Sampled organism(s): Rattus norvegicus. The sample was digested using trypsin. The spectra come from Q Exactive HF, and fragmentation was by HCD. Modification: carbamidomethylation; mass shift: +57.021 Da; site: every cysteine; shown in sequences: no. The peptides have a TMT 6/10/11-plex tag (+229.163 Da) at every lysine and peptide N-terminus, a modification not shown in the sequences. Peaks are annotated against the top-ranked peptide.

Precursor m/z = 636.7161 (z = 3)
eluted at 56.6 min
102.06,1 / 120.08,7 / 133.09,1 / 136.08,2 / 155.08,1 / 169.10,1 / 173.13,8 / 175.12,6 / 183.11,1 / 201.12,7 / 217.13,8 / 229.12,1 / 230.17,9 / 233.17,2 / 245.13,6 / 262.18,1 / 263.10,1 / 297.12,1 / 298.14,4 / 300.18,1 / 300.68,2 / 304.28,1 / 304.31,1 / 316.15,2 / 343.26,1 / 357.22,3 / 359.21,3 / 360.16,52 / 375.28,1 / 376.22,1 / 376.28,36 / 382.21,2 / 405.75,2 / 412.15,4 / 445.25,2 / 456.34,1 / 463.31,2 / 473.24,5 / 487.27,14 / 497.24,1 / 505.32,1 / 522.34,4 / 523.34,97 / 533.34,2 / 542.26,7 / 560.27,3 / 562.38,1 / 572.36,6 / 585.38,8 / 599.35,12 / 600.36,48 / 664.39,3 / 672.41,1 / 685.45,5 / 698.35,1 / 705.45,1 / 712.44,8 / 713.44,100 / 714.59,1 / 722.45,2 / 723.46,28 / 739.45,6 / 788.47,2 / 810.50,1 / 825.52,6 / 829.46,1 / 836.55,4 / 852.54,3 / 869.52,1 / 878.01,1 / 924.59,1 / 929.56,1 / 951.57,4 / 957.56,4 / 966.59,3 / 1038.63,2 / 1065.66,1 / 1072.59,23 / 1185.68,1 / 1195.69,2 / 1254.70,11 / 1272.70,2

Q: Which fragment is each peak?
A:
imm. E 102.06
imm. F 120.08
int LS-CO 173.13
int LS-H2O 183.11
int LS 201.12
int PF-CO 217.13
int DL 229.12
tag ion 230.17
int PF 245.13
y2++ 262.18
int FD 263.10
int DLS-H2O 298.14
int DLS 316.15
int PFD 360.16
y1+ 376.28
int LPFD 473.24
b2+ 487.27
y2+ 523.34
int PFDLS 560.27
a3+ 572.36
b3+ 600.36
a4+ 685.45
y4-H2O+ 705.45
b4+ 713.44
y4+ 723.46
b5+ 810.50
y5+ 836.55
y6+ 951.57
b6+ 957.56
b7+ 1072.59
b8+ 1185.68
y8+ 1195.69
b9-H2O+ 1254.70
b9+ 1272.70

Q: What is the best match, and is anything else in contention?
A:
1. EQLLPFDLSIFK	high, 99%

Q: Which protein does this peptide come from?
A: Nischarin (Nisch, Q4G017), residues 207 to 218.

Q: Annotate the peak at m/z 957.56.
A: m/z 957.56: b6+, the first 6 residues (EQLLPF), charge 1+.

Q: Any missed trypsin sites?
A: No missed cleavages.